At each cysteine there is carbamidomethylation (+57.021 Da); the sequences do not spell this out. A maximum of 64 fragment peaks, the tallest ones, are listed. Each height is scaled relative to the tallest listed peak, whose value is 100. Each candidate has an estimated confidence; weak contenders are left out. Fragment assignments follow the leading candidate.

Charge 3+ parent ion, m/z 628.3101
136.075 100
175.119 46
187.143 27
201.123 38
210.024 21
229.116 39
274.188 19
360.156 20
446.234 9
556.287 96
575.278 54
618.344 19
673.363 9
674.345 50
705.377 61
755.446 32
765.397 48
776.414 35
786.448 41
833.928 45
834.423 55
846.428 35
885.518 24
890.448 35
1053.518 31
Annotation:
| m/z | ion |
|---|---|
| 618.344 | y6 |
| 705.377 | y7 +S |
| 776.414 | y8 +A |
| 890.448 | y9 +N |
| 1053.518 | y10 +Y |
| 229.116 | b2 +LD |
| 360.156 | b3 +M |
| 201.123 | a2 |
| 136.075 | Imm-Y |
Putative peptide: LDMLGATQYNASSAEIAK (90%)
Mods: none; Elemental formula: C80H131N21O29S; Mass error: -3.1 ppm; Share of listed intensity explained: 38%; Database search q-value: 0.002; Precursor neutral mass: 1881.908 Da; Order not fixed by the main ion series: L1-D2, L4-Q8, S13-K18

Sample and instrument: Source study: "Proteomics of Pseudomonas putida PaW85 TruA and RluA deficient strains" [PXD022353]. The sample was taken from Pseudomonas putida KT2440. Recorded for this sample: strain: PaW85 (KT2440 isogenic); material: whole cells; genotype: rluA deletion; medium: M9 glucose + casamino acids; time: mid-log phase. The digest was prepared with trypsin. Tandem mass spectra were obtained on LTQ Orbitrap XL.